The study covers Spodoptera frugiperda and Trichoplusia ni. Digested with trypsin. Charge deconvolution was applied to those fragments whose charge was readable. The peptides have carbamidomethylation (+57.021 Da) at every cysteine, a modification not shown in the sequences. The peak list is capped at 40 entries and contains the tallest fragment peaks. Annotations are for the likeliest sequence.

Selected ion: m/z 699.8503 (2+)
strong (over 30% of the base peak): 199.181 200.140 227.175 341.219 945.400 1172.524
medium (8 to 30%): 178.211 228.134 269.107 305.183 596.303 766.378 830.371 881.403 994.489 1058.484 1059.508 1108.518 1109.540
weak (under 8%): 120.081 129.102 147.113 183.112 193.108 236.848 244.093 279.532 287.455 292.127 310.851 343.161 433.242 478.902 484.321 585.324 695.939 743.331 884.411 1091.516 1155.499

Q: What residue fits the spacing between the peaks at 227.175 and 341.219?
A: Gap 114.044: asparagine (N), residue mass 114.043.

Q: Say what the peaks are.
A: 147.113 [y1 +K] | 305.183 [y3 +SA] | 433.242 [y4 +Q] | 596.303 [y5 +Y] | 743.331 [y6 +M[+15.9949]] | 830.371 [y7 +S] | 945.400 [y8 +D] | 1058.484 [y9 +I] | 1172.524 [y10 +N] | 227.175 [b2 +LL] | 341.219 [b3 +N] | 129.102 [y1-H2O] | 200.140 [y2-H2O] | 766.378 [y7-CH4SO] | 881.403 [y8-CH4SO] | 994.489 [y9-CH4SO] | 1155.499 [y10-NH3] | 199.181 [a2] | 228.134 [int(LN)] | 292.127 [int(YQ)] | 343.161 [int(NID)]

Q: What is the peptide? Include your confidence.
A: LLNIDSM[+15.9949]YQSAK (very strong)